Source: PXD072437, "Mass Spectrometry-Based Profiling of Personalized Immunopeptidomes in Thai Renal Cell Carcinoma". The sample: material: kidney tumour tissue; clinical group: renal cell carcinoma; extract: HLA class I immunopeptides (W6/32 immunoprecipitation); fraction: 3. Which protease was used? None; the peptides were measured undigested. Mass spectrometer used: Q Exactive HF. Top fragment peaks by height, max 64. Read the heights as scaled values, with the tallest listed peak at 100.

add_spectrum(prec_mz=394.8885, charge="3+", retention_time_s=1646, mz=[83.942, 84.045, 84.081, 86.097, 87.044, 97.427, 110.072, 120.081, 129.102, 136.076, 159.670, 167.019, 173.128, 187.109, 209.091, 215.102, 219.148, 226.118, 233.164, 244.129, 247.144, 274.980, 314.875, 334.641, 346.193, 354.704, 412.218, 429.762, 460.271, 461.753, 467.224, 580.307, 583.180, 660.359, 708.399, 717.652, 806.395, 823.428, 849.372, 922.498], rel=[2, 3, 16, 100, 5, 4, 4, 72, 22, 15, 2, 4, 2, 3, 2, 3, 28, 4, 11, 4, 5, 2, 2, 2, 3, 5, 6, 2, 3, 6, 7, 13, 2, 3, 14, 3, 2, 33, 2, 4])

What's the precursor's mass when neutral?
The calculation (m/z − 1.00728) × 3 returns 1181.644 Da.

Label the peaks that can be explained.
467.22: y3+ +REY, 580.31: y4+ +I, 708.40: y5+ +K, 354.70: y5++, 823.43: y6+ +D, 412.22: y6++, 922.50: y7+ +V, 461.75: y7++, 346.19: y5-NH3++, 806.40: y6-NH3+, 233.16: a2+, 187.11: internal VD-CO, 215.10: internal VD, 219.15: internal FV-CO, 244.13: internal DK, 247.14: internal FV, 84.05: E-H2O immonium, 84.08: K-NH3 immonium, 86.10: L/I immonium, 120.08: F immonium, 136.08: Y immonium

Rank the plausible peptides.
#1 LFVDKIREY [very strong]